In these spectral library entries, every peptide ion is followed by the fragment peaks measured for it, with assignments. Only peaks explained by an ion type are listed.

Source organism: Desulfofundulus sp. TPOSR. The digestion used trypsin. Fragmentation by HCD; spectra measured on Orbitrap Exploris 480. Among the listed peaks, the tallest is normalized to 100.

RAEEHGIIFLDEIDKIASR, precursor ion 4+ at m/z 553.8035
102.055 12 imm E
110.072 32 imm H
120.081 18 imm F
175.119 6 y1
233.166 17 IF-28 internal
244.131 8 DK internal
245.078 8 DE internal
261.160 12 IF internal
262.152 7 y2
287.688 9 y5^2
312.150 44 b5^2
333.189 34 y3
340.661 100 b6^2
345.203 10 y6^2
357.186 8 b3
376.189 7 FLD internal
397.203 49 b7^2
401.745 8 y7^2
446.274 46 y4
453.745 44 b8^2
457.258 8 y8-18^2
466.267 11 y8^2
486.232 33 b4
523.779 14 y9^2
527.280 37 b9^2
549.550 11 parent-17^4
549.799 7 parent-17^4 M+1
574.370 29 y5
580.322 23 y10^2
583.820 12 b10^2
623.294 11 b5
641.335 52 b11^2
653.856 50 y11^2
680.314 24 b6
689.397 50 y6
705.857 24 b12^2
706.360 25 b12^2 M+1
710.398 41 y12^2
765.409 6 a7
766.945 8 y13^2
793.397 18 b7
795.452 16 y14^2
802.484 13 y7
906.484 12 b8
931.526 9 y8
1046.558 23 y9
1159.630 12 y10
1306.712 7 y11
Assignment confidence: firm

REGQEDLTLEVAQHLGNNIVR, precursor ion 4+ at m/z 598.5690
101.072 10 imm Q
102.056 11 imm E
110.072 16 imm H
175.120 15 y1
187.145 21 LT-28 internal
201.125 10 DL-28 internal
215.140 18 LT internal
229.120 8 DL internal
243.136 15 LE internal
300.157 8 EVA internal
358.158 9 b6^2
453.255 7 y8-17^2
456.218 13 b8-18^2
461.769 18 y8^2
465.220 24 b8^2
471.233 25 b4
517.280 15 y9-17^2
525.794 7 y9^2
561.313 30 y10^2
594.312 11 parent-17^4
594.568 9 parent-17^4 M+1
600.278 14 b5
610.848 47 y11^2
615.354 7 y5
666.368 21 y12-18^2
666.858 25 y12-17^2
672.379 64 y6
675.371 59 y12^2
715.303 100 b6
731.913 43 y13^2
782.439 27 y14^2
785.465 36 y7
828.387 33 b7
911.421 26 b8-18
922.529 37 y8
929.437 29 b8
1050.574 10 y9
1121.618 14 y10
Assignment confidence: firm